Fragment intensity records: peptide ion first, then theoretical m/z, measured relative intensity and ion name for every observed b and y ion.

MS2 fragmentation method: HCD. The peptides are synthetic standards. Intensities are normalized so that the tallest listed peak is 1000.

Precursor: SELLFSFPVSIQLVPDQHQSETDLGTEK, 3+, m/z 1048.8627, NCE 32
147.1128 → 30 <y1>, 217.0819 → 910 <b2>, 276.1554 → 30 <y2>, 330.1660 → 1000 <b3>, 377.2031 → 40 <y3>, 434.2245 → 150 <y4>
443.2500 → 220 <b4>, 547.3086 → 170 <y5>, 590.3184 → 60 <b5>, 622.7913 → 20 <y11^2+>, 662.3356 → 50 <y6>, 677.3505 → 40 <b6>
686.8206 → 30 <y12^2+>, 763.3832 → 80 <y7>, 792.8605 → 280 <y14^2+>, 842.3947 → 50 <y15^2+>, 892.4258 → 40 <y8>, 898.9367 → 20 <y16^2+>
962.9660 → 20 <y17^2+>, 979.4578 → 150 <y9>, 1019.5080 → 40 <y18^2+>, 1063.0240 → 60 <y19^2+>, 1107.5165 → 80 <y10>, 1112.5582 → 10 <y20^2+>
1161.0846 → 150 <y21^2+>, 1234.6188 → 50 <y22^2+>, 1244.5753 → 120 <y11>, 1278.1349 → 30 <y23^2+>, 1351.6691 → 20 <y24^2+>, 1372.6339 → 80 <y12>
1487.6609 → 30 <y13>, 1584.7136 → 850 <y14>, 1683.7820 → 110 <y15>, 1796.8661 → 60 <y16>, 1924.9247 → 20 <y17>

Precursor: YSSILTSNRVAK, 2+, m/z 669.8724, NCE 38
147.1128 → 90 <y1>, 218.1499 → 80 <y2>, 251.1026 → 200 <b2>, 317.2183 → 30 <y3>, 338.1347 → 130 <b3>, 388.2247 → 20 <y7^2+>
444.7667 → 80 <y8^2+>, 451.2187 → 30 <b4>, 473.3195 → 30 <y4>, 501.3087 → 30 <y9^2+>, 544.8248 → 40 <y10^2+>, 587.3624 → 80 <y5>
588.3408 → 50 <y11^2+>, 674.3944 → 380 <y6>, 775.4421 → 990 <y7>, 888.5261 → 1000 <y8>, 1001.6102 → 160 <y9>, 1022.5266 → 40 <b9>
1088.6422 → 230 <y10>, 1175.6743 → 120 <y11>, 1192.6321 → 10 <b11>

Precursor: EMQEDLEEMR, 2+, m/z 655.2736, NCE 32
175.1190 → 320 <y1>, 261.0904 → 50 <b2>, 306.1594 → 500 <y2>, 389.1489 → 60 <b3>, 435.2020 → 470 <y3>, 564.2446 → 670 <y4>
677.3287 → 700 <y5>, 792.3557 → 1000 <y6>, 921.3982 → 970 <y7>, 1049.4568 → 560 <y8>

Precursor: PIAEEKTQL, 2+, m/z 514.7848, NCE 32
132.1019 → 50 <y1>, 211.1441 → 640 <b2>, 260.1605 → 50 <y2>, 282.1812 → 190 <b3>, 361.2082 → 80 <y3>, 385.2082 → 20 <b7^2+>
411.2238 → 100 <b4>, 449.2375 → 60 <b8^2+>, 489.3031 → 220 <y4>, 540.2664 → 120 <b5>, 618.3457 → 250 <y5>, 668.3614 → 60 <b6>
747.3883 → 180 <y6>, 769.4091 → 30 <b7>, 818.4254 → 1000 <y7>, 897.4677 → 20 <b8>, 931.5095 → 220 <y8>

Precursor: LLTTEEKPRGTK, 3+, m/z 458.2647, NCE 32
147.1128 → 20 <y1>, 227.1754 → 150 <b2>, 305.1819 → 20 <y3>, 328.2231 → 10 <b3>, 343.7190 → 30 <y6^2+>, 408.2403 → 50 <y7^2+>
461.2831 → 10 <y4>, 472.7616 → 110 <y8^2+>, 523.2855 → 340 <y9^2+>, 558.3358 → 350 <y5>, 573.8093 → 1000 <y10^2+>, 630.3513 → 290 <y11^2+>
686.4308 → 150 <y6>, 815.4734 → 160 <y7>, 944.5160 → 160 <y8>, 1045.5636 → 50 <y9>